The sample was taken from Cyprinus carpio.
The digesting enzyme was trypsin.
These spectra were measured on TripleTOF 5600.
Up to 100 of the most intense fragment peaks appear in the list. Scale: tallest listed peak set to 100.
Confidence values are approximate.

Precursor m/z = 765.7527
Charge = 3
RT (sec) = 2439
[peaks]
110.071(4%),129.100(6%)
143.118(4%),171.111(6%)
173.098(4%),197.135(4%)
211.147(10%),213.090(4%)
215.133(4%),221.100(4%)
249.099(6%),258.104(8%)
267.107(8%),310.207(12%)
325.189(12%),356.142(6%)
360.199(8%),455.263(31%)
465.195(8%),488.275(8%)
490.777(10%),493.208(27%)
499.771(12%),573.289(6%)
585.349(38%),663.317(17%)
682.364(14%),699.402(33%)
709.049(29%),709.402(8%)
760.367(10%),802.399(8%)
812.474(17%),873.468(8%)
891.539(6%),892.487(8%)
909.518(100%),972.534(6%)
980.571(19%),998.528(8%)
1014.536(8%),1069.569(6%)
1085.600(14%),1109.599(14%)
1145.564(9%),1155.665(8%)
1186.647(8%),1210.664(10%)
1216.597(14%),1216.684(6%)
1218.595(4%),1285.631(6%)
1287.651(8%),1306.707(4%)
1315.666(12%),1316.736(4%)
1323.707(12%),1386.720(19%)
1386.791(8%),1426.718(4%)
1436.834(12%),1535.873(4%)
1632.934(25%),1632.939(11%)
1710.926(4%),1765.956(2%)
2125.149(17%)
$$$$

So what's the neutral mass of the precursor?
In daltons, 2294.236, from (m/z − 1.00728) × 3.

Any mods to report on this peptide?
No, none to report.

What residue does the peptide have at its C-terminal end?
Arginine (R)

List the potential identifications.
VAPEEHPVLLTEAPLNPKANR
Confidence: 0.99

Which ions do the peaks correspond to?
y8	909.52
y5	585.35
y6	699.40
y8^2	455.26
y19^3	709.05
int PEEH	493.21
b13	1386.72
y9	980.57
y19	2125.15
y7	812.47
b6	663.32
y6-NH3	682.36
b10	1085.60
y10	1109.60
int PLN	325.19
y13	1436.83
b12	1315.67
y15	1632.94
y9^2	490.78
y11	1210.66
b7	760.37
int EH	267.11
y8-NH3	892.49
y18^2	1014.54
y3	360.20
b11	1186.65
b9	972.53
b2	171.11
int EH-H2O	249.10
imm(H)	110.07
a2	143.12
y12-NH3	1306.71
y14	1535.87
b16	1710.93